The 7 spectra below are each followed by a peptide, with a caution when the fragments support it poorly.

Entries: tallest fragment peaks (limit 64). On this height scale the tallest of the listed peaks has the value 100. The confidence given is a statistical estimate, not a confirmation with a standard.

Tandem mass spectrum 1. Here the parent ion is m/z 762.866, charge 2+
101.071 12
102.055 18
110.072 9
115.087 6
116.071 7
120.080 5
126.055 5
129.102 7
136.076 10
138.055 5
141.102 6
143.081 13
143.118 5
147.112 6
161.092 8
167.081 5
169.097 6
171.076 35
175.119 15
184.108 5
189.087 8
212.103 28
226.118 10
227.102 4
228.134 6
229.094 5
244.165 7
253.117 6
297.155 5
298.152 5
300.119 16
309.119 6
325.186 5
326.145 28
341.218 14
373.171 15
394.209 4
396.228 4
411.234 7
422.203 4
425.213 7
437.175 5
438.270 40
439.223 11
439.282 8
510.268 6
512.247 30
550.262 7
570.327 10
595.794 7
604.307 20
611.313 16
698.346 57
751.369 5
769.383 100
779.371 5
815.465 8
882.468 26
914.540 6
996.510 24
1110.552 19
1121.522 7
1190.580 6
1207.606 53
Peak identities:
175.119	y1+ +R
425.213	y3+ +SY
512.247	y4+ +S
611.313	y5+ +V
698.346	y6+ +S
769.383	y7+ +A
882.468	y8+ +L
996.510	y9+ +N
1110.552	y10+ +N
1207.606	y11+ +P
604.307	y11++
189.087	b2+ +ST
751.369	y7-H2O+
1190.580	y11-NH3+
595.794	y11-NH3++
171.076	b2-H2O+
300.119	b3-H2O+
161.092	a2+
184.108	internal-PN-CO
212.103	internal-PN
227.102	internal-EP
228.134	internal-NL
229.094	internal-NN
326.145	internal-PNN
510.268	internal-PNNLA
102.055	Imm-E
136.076	Imm-Y
Proposed peptide: STEPNNLASVSSYR
Confidence: 99%
Other contenders: nothing close
Modifications: none
Formula: C63H101N19O25
Matched intensity: 65%
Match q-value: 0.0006

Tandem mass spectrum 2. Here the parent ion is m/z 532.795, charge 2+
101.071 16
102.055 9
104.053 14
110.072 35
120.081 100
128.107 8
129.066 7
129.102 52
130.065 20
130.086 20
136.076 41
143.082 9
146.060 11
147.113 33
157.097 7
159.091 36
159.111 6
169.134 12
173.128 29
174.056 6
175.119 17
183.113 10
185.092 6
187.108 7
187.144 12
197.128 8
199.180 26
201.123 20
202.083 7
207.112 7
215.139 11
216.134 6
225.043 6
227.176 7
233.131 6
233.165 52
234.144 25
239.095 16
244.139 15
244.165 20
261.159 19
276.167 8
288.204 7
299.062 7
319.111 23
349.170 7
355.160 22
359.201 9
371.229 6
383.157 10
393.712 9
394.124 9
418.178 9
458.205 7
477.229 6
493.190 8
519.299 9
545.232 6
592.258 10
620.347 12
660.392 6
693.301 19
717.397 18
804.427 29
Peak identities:
147.113	y1+ +K
519.299	y4+ +MQL
620.347	y5+ +T
717.397	y6+ +P
359.201	y6++
804.427	y7+ +S
261.159	b2+ +LF
129.102	y1-H2O+
130.086	y1-NH3+
371.229	y3-NH3+
393.712	y7-H2O++
233.165	a2+
458.205	internal-PTMQ
101.071	Imm-Q
104.053	Imm-M
120.081	Imm-F
Proposed peptide: LFSPTMQLK
Confidence: 99%
Other contenders: nothing close
Modifications: none
Formula: C49H81N11O13S
Matched intensity: 39%
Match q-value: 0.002

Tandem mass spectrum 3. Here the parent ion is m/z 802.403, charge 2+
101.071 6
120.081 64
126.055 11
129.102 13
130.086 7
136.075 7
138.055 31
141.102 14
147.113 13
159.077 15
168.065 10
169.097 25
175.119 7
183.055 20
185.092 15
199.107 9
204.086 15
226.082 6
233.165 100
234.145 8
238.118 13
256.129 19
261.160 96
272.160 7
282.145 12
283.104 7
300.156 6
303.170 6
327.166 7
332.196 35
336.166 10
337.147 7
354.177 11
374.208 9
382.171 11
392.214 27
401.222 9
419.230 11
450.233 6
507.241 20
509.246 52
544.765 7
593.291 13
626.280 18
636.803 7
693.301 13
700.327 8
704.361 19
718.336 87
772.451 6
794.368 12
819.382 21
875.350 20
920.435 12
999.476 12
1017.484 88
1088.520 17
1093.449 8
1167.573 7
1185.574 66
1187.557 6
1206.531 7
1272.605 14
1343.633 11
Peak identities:
147.113	y1+ +K
392.214	y4+ +SSA
507.241	y5+ +N(+0.98)
718.336	y7+ +PN
819.382	y8+ +T
920.435	y9+ +T
1017.484	y10+ +P
509.246	y10++
1088.520	y11+ +A
544.765	y11++
1185.574	y12+ +P
593.291	y12++
1272.605	y13+ +S
636.803	y13++
1343.633	y14+ +A
261.160	b2+ +FL
332.196	b3+ +A
419.230	b4+ +S
129.102	y1-H2O+
130.086	y1-NH3+
700.327	y7-H2O+
999.476	y10-H2O+
1167.573	y12-H2O+
401.222	b4-H2O+
233.165	a2+
141.102	internal-PA-CO
159.077	internal-AS
169.097	internal-PA
185.092	internal-SP
199.107	internal-PT
238.118	internal-ASP-H2O
256.129	internal-ASP
272.160	internal-LAS
282.145	internal-PTT-H2O
300.156	internal-PTT
327.166	internal-ASPA
626.280	internal-PTTPNN(+0.98)
120.081	Imm-F
Proposed peptide: FLASPAPTTPNN(+0.98)SSAK
Confidence: 95%
Other contenders: nothing close
Modifications: deamidation on N12
Formula: C70H110N18O25
Matched intensity: 78%
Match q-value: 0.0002

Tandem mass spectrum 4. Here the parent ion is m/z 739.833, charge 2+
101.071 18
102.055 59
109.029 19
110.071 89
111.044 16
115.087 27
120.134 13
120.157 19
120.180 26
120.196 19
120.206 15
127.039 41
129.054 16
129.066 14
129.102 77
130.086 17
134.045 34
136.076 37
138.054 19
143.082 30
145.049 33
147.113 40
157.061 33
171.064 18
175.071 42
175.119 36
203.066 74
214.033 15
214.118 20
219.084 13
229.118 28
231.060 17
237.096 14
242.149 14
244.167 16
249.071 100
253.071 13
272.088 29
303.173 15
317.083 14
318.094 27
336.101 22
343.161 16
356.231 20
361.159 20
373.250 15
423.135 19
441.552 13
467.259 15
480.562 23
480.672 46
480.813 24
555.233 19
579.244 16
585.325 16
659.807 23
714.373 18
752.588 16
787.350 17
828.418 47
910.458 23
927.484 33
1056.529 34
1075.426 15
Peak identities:
134.045	y1+ +D
249.071	y2+ +D
336.101	y3+ +S
423.135	y4+ +S
356.231	b3+ +KNL
585.325	b5+ +QT
714.373	b6+ +E
828.418	b7+ +N
927.484	b8+ +V
1056.529	b9+ +E
231.060	y2-H2O+
318.094	y3-H2O+
467.259	b4-NH3+
910.458	b8-NH3+
343.161	internal-ENV
101.071	Imm-Q
102.055	Imm-E
Proposed peptide: KNLQTENVESSDD
Confidence: 99%
Other contenders: nothing close
Modifications: none
Formula: C58H95N17O28
Matched intensity: 30%
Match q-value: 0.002

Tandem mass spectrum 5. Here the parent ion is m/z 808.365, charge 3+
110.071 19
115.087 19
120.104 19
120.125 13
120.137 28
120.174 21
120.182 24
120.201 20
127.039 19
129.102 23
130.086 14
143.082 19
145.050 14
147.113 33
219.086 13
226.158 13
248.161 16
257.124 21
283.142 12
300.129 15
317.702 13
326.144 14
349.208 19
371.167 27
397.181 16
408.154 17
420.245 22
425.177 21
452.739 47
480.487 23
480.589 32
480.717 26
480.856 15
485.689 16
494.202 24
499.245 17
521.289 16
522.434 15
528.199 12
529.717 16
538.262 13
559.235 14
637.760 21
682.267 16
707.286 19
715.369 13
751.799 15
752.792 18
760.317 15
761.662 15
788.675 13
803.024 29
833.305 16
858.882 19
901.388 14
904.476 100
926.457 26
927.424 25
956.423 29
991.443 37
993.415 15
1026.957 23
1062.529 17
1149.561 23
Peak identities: no ion series assigned
Proposed peptide: unknown

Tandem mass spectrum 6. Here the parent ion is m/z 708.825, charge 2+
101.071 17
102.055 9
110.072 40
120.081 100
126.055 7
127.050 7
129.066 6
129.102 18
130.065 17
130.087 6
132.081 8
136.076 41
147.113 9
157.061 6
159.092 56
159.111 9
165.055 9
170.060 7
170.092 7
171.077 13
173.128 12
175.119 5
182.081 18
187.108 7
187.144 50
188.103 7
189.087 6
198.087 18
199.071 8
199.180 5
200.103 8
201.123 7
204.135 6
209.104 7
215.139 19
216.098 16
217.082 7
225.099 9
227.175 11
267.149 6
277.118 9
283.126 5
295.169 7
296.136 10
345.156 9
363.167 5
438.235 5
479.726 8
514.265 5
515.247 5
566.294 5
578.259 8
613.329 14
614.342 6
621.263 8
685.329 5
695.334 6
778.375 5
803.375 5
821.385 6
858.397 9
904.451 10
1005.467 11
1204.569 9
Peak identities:
182.081	y1+ +Y
283.126	y2+ +T
578.259	y5+ +HAS
778.375	y7+ +LS
216.098	b2+ +QS
363.167	b3+ +F
198.087	b2-H2O+
199.071	b2-NH3+
345.156	b3-H2O+
621.263	b5-H2O+
821.385	b7-H2O+
479.726	b8-H2O++
515.247	b9-H2O++
101.071	a1+
188.103	a2+
171.077	internal-ST-H2O
173.128	internal-LS-CO
189.087	internal-ST
201.123	internal-LS
209.104	internal-HA
225.099	internal-SH
277.118	internal-FE
296.136	internal-SHA
102.055	Imm-E
110.072	Imm-H
120.081	Imm-F
136.076	Imm-Y
Proposed peptide: QSFFELSHASTY
Confidence: 99%
Other contenders: nothing close
Modifications: none
Formula: C65H89N15O21
Matched intensity: 51%
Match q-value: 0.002

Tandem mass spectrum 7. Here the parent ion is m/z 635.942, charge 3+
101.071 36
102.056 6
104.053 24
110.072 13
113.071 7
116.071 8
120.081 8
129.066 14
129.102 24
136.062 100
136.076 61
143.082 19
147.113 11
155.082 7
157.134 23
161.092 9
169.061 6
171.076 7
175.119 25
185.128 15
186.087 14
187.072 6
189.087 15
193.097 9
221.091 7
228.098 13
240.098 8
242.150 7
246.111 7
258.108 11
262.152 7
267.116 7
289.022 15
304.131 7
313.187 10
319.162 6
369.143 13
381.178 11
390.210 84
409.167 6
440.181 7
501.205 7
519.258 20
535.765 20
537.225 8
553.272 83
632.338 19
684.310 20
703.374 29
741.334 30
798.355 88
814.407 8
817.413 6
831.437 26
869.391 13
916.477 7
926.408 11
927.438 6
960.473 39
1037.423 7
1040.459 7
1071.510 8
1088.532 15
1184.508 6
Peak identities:
175.119	y1+ +R
262.152	y2+ +S
390.210	y4+ +GA
553.272	y5+ +Y
684.310	y6+ +M
741.334	y7+ +G
798.355	y8+ +G
869.391	y9+ +A
926.408	y10+ +G
1040.459	y12+ +GG
1184.508	y14+ +SG
189.087	b2+ +ST
246.111	b3+ +G
409.167	b4+ +Y
537.225	b5+ +Q
1037.423	b12+
171.076	b2-H2O+
228.098	b3-H2O+
161.092	a2+
381.178	a4+
129.066	internal-GA
186.087	internal-QG
193.097	internal-GY-CO
221.091	internal-GY
101.071	Imm-Q
104.053	Imm-M
136.076	Imm-Y
Proposed peptide: STGYQGQSGGGGAGGMYGASR
Confidence: 99%
Other contenders: nothing close
Modifications: none
Formula: C76H116N26O30S
Matched intensity: 53%
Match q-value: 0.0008

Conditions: Taxonomy: Drosophila melanogaster. Cleaved with trypsin. How were the spectra acquired? On Q Exactive, using HCD.